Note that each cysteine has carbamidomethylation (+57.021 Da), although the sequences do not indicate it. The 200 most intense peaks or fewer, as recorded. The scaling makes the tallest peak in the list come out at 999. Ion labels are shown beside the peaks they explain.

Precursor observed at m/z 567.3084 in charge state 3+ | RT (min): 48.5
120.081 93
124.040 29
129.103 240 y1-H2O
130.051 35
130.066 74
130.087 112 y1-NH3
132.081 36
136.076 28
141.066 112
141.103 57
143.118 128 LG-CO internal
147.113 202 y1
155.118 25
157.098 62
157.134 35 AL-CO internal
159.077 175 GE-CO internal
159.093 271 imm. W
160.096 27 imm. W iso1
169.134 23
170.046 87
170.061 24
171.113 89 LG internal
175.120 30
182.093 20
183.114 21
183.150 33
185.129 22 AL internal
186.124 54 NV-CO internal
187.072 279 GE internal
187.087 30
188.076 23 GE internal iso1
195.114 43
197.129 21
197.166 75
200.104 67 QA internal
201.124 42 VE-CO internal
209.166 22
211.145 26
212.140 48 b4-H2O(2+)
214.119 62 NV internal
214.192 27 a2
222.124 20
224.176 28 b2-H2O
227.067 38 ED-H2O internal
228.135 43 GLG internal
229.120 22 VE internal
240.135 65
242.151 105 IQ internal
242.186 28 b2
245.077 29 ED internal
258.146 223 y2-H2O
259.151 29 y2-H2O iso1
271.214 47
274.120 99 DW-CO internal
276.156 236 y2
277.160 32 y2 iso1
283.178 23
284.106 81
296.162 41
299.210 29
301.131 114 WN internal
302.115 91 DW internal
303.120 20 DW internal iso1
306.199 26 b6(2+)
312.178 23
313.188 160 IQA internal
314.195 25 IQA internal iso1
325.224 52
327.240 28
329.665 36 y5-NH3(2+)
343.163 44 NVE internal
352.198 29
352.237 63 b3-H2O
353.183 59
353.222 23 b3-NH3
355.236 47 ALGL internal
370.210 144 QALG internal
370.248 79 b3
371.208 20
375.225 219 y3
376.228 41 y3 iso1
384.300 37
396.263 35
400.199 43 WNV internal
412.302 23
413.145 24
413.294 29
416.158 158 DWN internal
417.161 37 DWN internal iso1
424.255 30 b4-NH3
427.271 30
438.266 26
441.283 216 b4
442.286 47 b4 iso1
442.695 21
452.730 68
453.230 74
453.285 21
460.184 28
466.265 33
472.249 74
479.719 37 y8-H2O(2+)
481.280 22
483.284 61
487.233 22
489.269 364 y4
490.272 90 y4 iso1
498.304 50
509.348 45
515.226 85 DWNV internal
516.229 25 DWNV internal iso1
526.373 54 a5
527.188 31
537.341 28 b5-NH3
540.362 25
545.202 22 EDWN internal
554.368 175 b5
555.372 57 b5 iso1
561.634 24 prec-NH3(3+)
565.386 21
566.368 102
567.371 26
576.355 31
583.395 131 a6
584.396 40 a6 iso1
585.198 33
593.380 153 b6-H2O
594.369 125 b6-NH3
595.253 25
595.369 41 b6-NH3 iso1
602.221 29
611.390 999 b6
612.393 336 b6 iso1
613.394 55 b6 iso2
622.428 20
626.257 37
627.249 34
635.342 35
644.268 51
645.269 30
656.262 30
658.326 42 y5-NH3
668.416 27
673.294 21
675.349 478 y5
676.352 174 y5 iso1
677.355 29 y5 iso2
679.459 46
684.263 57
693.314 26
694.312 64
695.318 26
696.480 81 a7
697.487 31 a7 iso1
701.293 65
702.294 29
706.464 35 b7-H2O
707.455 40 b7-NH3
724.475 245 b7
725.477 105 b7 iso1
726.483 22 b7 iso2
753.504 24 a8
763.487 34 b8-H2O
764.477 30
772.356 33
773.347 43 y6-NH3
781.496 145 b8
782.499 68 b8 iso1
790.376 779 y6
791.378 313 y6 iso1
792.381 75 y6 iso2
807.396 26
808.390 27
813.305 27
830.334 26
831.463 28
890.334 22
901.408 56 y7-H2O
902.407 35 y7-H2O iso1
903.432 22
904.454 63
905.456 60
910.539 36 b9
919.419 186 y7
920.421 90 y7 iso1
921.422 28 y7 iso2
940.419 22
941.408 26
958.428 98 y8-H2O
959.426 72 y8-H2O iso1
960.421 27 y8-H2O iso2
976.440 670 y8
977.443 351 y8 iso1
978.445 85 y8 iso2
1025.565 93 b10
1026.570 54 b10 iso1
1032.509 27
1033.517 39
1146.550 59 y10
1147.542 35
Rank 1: KIQALGLGEDWNVEK
Reliability: 99%
Modified residues: none; Molecular formula: C76H122N20O24; Theoretical neutral mass: 1698.8941 Da; Matched intensity: 77%; Source protein: Procollagen-lysine,2-oxoglutarate 5-dioxygenase 1 (PLOD1, Q02809); Neutral mass: 1698.903 Da

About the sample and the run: Sampled organism(s): Homo sapiens. Peptides were fragmented with HCD.